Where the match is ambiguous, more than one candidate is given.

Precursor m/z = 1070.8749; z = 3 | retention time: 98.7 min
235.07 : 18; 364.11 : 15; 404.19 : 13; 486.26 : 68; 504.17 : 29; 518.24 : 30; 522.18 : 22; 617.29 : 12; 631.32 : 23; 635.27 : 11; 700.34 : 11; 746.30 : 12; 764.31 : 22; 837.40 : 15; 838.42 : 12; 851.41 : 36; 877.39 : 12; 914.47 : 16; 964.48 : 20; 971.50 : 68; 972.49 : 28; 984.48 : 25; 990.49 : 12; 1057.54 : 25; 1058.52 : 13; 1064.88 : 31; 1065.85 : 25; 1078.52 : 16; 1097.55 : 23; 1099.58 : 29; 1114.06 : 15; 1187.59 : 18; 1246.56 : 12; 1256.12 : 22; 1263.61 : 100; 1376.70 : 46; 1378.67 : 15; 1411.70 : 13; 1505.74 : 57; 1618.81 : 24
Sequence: ELAESGIHFIGTGVSGGEEGALKGPSIMPGGQK
Estimated confidence: 90%
Chemical formula: C139H224N38O47S | Error: +0.1 ppm | Explained intensity: 37% | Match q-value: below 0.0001 | Taxon: Bacillus atrophaeus
Peak assignments: 486.26 y_5 | 700.34 b_7 | 837.40 b_8 | 914.47 y_9 | 971.50 y_10 | 984.48 b_9 | 1057.54 y_23^2 | 1064.88 parent-H2O^3 | 1097.55 b_10 | 1099.58 y_11 | 1114.06 y_24^2 | 1187.59 y_25^2 | 1256.12 y_26^2 | 1411.70 b_14
Probable second peptide in the scan: SM[Oxidation]ESAIEIGQNLGYINC[Carbamidomethyl]PK (2+, m/z 1070.51): 235.07 b_2 | 364.11 b_3 | 404.19 y_3 | 518.24 y_4 | 522.18 b_5 | 631.32 y_5 | 764.31 b_7 | 877.39 b_8 | 1263.61 y_11 | 1505.74 y_13 | 1618.81 y_14

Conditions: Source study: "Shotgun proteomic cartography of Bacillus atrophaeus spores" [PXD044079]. The biological source of the sample is Bacillus atrophaeus ATCC 9372. Experimental condition: strain: ATCC 9372; material: spores; extract: SDS-PAGE single band, trypsin digest. Proteolytic enzyme: trypsin. The data come from Q Exactive HF.